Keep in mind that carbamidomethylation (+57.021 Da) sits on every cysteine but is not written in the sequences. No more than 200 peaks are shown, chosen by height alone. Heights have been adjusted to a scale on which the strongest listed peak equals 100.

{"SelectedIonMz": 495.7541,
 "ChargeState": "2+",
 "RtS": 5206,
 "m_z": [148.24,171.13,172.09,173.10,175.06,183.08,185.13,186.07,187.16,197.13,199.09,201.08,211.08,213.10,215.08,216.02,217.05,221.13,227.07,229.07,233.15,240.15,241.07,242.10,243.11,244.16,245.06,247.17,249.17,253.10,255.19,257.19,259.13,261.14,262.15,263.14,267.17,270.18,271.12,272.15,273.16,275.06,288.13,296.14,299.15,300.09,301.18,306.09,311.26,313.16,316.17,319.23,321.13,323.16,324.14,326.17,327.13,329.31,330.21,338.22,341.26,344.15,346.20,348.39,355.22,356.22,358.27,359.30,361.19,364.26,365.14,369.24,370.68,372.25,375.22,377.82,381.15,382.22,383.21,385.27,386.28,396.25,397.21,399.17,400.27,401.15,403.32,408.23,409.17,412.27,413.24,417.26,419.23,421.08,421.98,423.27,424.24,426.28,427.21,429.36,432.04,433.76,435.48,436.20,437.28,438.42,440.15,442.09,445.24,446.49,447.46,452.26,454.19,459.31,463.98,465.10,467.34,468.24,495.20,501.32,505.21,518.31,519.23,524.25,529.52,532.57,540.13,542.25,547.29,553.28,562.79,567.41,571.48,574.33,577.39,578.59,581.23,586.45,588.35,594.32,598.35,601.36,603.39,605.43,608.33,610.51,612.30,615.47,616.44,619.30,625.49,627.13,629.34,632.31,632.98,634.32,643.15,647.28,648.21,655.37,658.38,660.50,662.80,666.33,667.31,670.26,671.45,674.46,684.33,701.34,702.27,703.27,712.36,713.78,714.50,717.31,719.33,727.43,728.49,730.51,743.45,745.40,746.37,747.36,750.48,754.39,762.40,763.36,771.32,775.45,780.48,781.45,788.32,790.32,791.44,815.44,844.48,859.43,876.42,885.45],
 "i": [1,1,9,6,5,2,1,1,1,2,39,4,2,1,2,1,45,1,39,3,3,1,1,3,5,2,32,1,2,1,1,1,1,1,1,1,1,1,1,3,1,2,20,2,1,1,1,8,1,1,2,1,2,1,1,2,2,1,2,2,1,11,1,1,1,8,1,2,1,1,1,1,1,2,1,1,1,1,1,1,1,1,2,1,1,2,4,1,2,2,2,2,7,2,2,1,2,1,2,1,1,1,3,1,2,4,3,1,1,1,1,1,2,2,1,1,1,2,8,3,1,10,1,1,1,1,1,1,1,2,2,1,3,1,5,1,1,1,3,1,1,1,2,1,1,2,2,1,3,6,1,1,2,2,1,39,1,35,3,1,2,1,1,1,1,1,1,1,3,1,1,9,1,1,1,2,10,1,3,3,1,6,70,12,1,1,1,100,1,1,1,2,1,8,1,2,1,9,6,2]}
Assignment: MLVEDDLR
Match probability: 99%
Other candidates: nothing close
Modified residues: none
Chemical formula: C41H71N11O15S
Theoretical neutral mass: 989.4852 Da
Mass error: +8.5 ppm
Matched intensity: 38%
Backbone bonds with an ion: 7 of 7
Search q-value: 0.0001
Taxon: Leishmania donovani
Neutral mass: 989.494 Da
Order taken from the database: none
Peaks accounted for:
175.06 y1
217.05 a2
227.07 b2-H2O
245.06 b2
288.13 y2
344.15 b3
403.32 y3
518.31 y4
519.23 y4 isotope
588.35 b5
647.28 y5
648.21 y5 isotope
703.27 b6
746.37 y6
747.36 y6 isotope
859.43 y7

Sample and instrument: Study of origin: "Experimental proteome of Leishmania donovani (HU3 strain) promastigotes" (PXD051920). The biological source of the sample is Leishmania donovani. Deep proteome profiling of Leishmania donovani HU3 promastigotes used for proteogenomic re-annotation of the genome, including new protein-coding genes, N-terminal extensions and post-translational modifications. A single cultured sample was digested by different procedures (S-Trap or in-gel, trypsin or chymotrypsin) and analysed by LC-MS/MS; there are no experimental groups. The proteins were cleaved with trypsin. Instrument of acquisition: LTQ Orbitrap Velos. Fragment masses are of low resolution, good to about 0.5 m/z.